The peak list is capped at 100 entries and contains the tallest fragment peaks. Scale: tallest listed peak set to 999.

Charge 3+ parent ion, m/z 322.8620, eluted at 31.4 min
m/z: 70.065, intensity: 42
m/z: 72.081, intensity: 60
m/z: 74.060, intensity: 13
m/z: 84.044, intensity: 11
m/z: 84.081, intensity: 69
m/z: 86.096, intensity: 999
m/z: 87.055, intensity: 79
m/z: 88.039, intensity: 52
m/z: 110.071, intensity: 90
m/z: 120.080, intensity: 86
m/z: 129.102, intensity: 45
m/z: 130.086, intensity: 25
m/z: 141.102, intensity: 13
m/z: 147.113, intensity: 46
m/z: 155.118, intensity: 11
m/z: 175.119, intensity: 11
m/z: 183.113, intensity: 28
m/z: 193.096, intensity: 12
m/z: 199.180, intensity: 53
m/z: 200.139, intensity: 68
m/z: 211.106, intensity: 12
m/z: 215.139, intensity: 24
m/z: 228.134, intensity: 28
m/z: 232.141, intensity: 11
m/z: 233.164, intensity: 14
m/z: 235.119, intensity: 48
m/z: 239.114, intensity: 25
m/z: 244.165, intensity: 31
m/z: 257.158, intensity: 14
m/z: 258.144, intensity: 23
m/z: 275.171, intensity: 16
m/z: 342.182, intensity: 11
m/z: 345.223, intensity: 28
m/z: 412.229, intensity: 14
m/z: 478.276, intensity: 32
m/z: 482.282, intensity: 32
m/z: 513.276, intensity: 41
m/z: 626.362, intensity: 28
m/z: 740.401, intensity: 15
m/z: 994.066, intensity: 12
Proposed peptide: LLNLTHQK
Certainty: very high, 99%
Could also be: -
Precursor error: -1.7 ppm | Backbone bonds with an ion: 6 of 7 | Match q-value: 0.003 | Stretches of unproven order: none
Fragment annotation: 86.096 (imm L/I) | 110.071 (imm H) | 87.055 (imm N) | 84.081 (imm K-NH3) | 200.139 (int LN-CO) | 199.180 (a2) | 147.113 (y1) | 129.102 (y1-H2O) | 513.276 (y4) | 228.134 (int LN) | 626.362 (y5) | 130.086 (y1-NH3) | 239.114 (int TH) | 215.139 (int LT) | 258.144 (y2-NH3) | 275.171 (y2) | 740.401 (y6) | 257.158 (y2-H2O) | 412.229 (y3) | 74.060 (y1++) | 84.044 (imm Q-NH3)

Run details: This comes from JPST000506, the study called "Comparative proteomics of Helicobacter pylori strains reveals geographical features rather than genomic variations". Sample details: organism: Helicobacter pylori. Enzymatic digestion was performed using trypsin.